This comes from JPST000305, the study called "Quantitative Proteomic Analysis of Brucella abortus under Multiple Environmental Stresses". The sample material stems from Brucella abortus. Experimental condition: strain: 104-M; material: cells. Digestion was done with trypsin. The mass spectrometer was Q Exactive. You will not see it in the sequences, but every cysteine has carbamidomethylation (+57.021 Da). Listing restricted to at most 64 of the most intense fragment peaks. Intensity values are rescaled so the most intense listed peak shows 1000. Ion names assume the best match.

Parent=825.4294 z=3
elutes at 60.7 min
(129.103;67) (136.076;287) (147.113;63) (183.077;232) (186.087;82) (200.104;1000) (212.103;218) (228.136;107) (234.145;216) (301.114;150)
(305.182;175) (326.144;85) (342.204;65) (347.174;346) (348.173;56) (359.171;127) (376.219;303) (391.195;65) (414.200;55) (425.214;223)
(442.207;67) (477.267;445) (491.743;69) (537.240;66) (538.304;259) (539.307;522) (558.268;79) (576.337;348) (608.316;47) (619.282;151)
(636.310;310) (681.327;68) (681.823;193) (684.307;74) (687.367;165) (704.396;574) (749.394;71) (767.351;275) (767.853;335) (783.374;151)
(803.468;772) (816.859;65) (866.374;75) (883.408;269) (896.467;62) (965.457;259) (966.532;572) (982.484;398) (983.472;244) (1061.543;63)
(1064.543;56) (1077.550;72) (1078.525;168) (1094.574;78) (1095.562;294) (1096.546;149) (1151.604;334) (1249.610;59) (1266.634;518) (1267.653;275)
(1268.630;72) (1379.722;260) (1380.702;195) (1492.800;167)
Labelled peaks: y1-H2O (129.103); Imm-Y (136.076); y1 (147.113); b2-NH3 (183.077); internal-GQ (186.087); b2 (200.104); internal-PN (212.103); internal-VQ (228.136); y2 (234.145); internal-DGQ (301.114); y3 (305.182); internal-LID (342.204); b3 (347.174); internal-FPN (359.171); y4 (376.219); internal-IDGQ (414.200); internal-PNNV (425.214); y5 (477.267); internal-PNPNN (537.240); b5 (558.268); y6 (576.337); internal-PNPNNV (636.310); y7-NH3 (687.367); y7 (704.396); y8 (803.468); b8-NH3 (866.374); b8 (883.408); b9-NH3 (965.457); y9 (966.532); b9 (982.484); y20 2+ (1064.543); b10-H2O (1077.550); b10-NH3 (1078.525); y10 (1094.574); b10 (1095.562); y11 (1151.604); y12-NH3 (1249.610); y12 (1266.634); y13 (1379.722); b13 (1380.702); y14 (1492.800)
Peptide: AQFPNPNNVLIDGQYVQVTAASK 99%
Modified residues: none; Precursor error: +2.5 ppm; Share of listed intensity explained: 75%; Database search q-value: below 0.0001; Protein match: HlyD family secretion protein (BruAb2_0846, Q577E6); Species: Brucella abortus